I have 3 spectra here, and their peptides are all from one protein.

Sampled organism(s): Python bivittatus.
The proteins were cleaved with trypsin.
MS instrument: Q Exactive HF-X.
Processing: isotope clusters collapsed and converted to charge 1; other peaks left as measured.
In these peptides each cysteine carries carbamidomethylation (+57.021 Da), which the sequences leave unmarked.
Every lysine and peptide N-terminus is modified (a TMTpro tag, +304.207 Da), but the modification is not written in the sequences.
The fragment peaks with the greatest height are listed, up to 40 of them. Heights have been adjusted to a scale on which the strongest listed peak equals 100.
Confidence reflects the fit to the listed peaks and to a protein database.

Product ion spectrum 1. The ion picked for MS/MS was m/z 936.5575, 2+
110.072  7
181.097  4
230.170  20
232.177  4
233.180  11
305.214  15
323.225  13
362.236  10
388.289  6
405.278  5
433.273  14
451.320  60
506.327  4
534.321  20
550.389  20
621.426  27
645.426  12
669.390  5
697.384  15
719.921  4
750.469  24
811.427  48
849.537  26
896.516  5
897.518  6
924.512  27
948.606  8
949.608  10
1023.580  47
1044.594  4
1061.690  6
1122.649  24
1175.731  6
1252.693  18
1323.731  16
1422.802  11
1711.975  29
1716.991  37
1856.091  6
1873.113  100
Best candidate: GATYNIVVEAVK (0.99)
Matched peaks:
m/z 451.320: y1
m/z 811.427: b5
m/z 1023.580: b7
m/z 621.426: y3
m/z 924.512: b6
m/z 849.537: y5
m/z 750.469: y4
m/z 1122.649: b8
m/z 534.321: b3
m/z 550.389: y2
m/z 697.384: b4
m/z 305.214: cleaved tag
m/z 433.273: b2
m/z 362.236: b1
m/z 948.606: y6
m/z 1175.731: y8
m/z 1061.690: y7
m/z 897.518: a6 iso1
m/z 896.516: a6
m/z 669.390: a4
m/z 405.278: a2
m/z 506.327: a3

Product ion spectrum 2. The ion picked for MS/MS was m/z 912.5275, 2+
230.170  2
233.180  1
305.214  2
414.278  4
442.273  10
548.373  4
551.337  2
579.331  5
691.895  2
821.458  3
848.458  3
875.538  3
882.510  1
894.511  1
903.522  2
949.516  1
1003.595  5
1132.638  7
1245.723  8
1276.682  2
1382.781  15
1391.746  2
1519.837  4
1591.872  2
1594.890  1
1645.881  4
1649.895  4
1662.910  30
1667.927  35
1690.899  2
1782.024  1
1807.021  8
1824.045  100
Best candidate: HHLEQGGGRPK (0.99)
Matched peaks:
m/z 1824.045: precursor
m/z 1382.781: y10
m/z 442.273: b1
m/z 1245.723: y9
m/z 1132.638: y8
m/z 579.331: b2
m/z 1003.595: y7
m/z 414.278: a1
m/z 548.373: y2
m/z 821.458: b4
m/z 875.538: y6
m/z 903.522: precursor-H2O++
m/z 551.337: a2
m/z 691.895: y10++
m/z 305.214: cleaved tag
m/z 1276.682: b9
m/z 949.516: b5

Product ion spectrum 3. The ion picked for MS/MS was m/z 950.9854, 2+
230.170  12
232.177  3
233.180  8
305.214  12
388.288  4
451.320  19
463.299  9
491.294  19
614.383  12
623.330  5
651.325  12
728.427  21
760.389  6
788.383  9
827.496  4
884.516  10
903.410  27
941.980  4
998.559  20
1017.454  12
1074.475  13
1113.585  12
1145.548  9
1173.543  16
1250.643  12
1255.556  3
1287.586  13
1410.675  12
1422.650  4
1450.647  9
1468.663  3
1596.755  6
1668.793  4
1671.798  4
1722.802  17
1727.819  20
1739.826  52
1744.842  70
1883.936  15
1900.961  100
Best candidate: WCHDNGVNYK (0.99)
Matched peaks:
m/z 1900.961: precursor
m/z 903.410: b4
m/z 728.427: y3
m/z 998.559: y6
m/z 451.320: y1
m/z 491.294: b1
m/z 1173.543: b7
m/z 1287.586: b8
m/z 1074.475: b6
m/z 1410.675: y9
m/z 305.214: cleaved tag
m/z 1250.643: y8
m/z 651.325: b2
m/z 614.383: y2
m/z 1017.454: b5
m/z 1113.585: y7
m/z 884.516: y5
m/z 788.383: b3
m/z 1450.647: b9
m/z 1145.548: a7
m/z 463.299: a1
m/z 760.389: a3
m/z 623.330: a2
m/z 941.980: precursor-H2O++
m/z 1422.650: a9
m/z 827.496: y4

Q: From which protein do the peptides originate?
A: Fibronectin (FN1, A0A9F5IAW4).